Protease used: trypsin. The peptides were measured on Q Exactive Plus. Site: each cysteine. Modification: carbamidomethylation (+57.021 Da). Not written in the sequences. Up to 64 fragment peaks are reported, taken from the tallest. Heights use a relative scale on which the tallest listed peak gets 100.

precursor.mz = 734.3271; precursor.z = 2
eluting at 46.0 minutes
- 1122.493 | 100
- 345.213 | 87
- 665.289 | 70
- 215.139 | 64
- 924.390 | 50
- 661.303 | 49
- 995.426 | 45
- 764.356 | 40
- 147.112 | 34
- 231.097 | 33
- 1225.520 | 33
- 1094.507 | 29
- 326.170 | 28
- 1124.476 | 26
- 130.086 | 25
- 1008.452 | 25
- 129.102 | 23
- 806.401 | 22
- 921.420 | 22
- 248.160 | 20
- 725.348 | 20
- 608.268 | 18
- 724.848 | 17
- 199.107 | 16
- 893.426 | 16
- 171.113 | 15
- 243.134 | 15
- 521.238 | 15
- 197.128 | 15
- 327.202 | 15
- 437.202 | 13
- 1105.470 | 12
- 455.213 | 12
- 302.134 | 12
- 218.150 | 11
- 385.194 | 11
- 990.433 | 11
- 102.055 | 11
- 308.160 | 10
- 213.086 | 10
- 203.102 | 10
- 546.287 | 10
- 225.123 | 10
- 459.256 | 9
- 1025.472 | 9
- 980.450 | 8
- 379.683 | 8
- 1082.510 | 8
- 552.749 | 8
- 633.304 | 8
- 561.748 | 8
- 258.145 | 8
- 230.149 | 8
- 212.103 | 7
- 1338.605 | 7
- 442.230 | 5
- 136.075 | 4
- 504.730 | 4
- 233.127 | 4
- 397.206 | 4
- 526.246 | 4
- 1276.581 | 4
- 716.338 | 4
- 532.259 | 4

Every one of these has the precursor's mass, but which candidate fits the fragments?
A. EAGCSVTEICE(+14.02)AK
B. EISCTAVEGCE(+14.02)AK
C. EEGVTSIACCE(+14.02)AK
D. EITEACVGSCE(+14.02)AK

D = EITEACVGSCE(+14.02)AK.

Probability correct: 90%
Ions assigned: 147.112 y1, 218.150 y2, 521.238 y4, 608.268 y5, 665.289 y6, 764.356 y7, 924.390 y8, 995.426 y9, 1124.476 y10, 1225.520 y11, 1338.605 y12, 243.134 b2, 129.102 y1-H2O, 130.086 y1-NH3, 225.123 b2-H2O, 326.170 b3-H2O, 455.213 b4-H2O, 526.246 b5-H2O, 102.055 a1, 215.139 a2, 203.102 int(TE-CO), 213.086 int(TE-H2O), 231.097 int(TE), 302.134 int(TEA)